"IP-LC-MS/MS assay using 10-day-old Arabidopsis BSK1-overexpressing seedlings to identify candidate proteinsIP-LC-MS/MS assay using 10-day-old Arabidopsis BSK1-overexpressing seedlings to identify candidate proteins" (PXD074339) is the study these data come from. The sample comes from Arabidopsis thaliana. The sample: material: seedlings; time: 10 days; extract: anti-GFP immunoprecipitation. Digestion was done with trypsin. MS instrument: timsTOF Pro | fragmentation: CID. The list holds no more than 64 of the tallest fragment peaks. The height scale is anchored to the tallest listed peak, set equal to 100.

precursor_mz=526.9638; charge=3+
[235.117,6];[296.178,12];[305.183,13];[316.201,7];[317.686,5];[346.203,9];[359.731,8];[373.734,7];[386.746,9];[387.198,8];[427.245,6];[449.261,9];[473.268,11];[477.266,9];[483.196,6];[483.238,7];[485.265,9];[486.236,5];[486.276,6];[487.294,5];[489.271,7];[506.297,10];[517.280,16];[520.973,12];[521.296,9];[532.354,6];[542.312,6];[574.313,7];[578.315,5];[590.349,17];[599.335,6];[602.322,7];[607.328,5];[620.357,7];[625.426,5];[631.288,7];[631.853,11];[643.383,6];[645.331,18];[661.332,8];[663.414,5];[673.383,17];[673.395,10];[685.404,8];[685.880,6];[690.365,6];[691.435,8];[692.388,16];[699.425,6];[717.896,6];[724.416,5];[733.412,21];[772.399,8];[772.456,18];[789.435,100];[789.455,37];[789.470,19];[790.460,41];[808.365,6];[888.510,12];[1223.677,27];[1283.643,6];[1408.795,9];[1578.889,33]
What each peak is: 305.183: y3 +TGK, 532.354: y5 +KV, 692.388: y6 +C(cam), 789.435: y7 +P, 888.510: y8 +V, 1223.677: y11 +PHT, 1408.795: y12 +K(cam), 733.412: y13++ +G, 590.349: b5, 346.203: b6++ +T, 790.460: b7 +V, 486.276: y9-H2O++, 673.383: b6-H2O, 772.456: b7-H2O, 520.973: p-H2O+++, 521.296: p-NH3+++, 477.266: int(GK(cam)PH), 485.265: int(VPC(cam)K)
Plausible peptides:
1. IGK(cam)PHTVPC(cam)KVTGK - moderate
2. (cam)-IGKPHTVPC(cam)KVTGK - very low
3. IGKPH(cam)TVPC(cam)KVTGK - very low
Positional isomers that this scan does not fully resolve.
Neutral mass: 1577.870 Da